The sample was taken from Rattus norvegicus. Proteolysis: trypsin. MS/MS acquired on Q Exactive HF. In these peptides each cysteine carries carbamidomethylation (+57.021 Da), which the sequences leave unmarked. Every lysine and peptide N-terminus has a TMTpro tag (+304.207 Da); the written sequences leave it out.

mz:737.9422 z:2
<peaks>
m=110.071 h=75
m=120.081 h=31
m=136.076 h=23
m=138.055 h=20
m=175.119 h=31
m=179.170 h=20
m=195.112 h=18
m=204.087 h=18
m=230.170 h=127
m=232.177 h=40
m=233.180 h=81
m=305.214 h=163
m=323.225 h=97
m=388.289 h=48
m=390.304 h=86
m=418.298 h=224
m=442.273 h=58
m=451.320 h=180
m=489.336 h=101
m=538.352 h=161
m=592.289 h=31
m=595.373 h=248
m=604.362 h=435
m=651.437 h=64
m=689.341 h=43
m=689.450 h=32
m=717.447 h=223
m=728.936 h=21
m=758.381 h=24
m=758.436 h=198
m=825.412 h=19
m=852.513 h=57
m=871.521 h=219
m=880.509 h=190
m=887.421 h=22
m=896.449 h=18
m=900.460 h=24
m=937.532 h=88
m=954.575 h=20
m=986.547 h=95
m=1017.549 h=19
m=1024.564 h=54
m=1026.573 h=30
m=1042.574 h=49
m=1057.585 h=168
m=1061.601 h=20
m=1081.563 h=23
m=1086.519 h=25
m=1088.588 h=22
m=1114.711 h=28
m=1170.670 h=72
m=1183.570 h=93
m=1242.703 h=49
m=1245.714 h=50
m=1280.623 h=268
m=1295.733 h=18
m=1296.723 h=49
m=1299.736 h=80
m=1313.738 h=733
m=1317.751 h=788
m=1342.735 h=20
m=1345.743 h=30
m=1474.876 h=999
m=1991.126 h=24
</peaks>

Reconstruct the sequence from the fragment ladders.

The precursor, m/z 737.9422 with charge state 2+, has neutral mass 1473.870 Da.

With water plus a proton (19.018) as the starting point, the y ladder from the C-terminus reads:
y1 451.320: +432.302 = K(+304.21)
y2 538.352: +87.032 = S
y3 595.373: +57.021 = G
y4 758.436: +163.063 = Y
y5 871.521: +113.085 = L/I
y6 986.547: +115.026 = D
y7 1057.585: +71.038 = A
Interval from the last y ion to the full peptide (MH+): 417.29 = L/I with the terminal +304.21

Stepping through the b ions from the N-terminus, beginning from a proton (1.007):
b1 418.298: +417.291 = L/I with the terminal +304.21
b2 489.336: +71.038 = A
b3 604.362: +115.026 = D
b4 717.447: +113.085 = L/I
b5 880.509: +163.062 = Y
b6 937.532: +57.023 = G
b7 1024.564: +87.032 = S
Gap between the last b ion and the whole peptide (MH+, less water): 432.30 = K(+304.21)

Calculated mass 1473.869 Da; matched peptide LADLYGSK. The ladders do not distinguish L from I.

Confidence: secure
Labelled peaks: {"451.320": "y1", "538.352": "y2", "595.373": "y3", "758.436": "y4", "871.521": "y5", "986.547": "y6", "1057.585": "y7", "418.298": "b1", "489.336": "b2", "604.362": "b3", "717.447": "b4", "880.509": "b5", "937.532": "b6", "1024.564": "b7", "390.304": "a1", "689.450": "a4", "852.513": "a5", "728.936": "precursor-H2O²⁺", "1474.876": "precursor", "136.076": "Y immonium", "305.214": "intact tag"}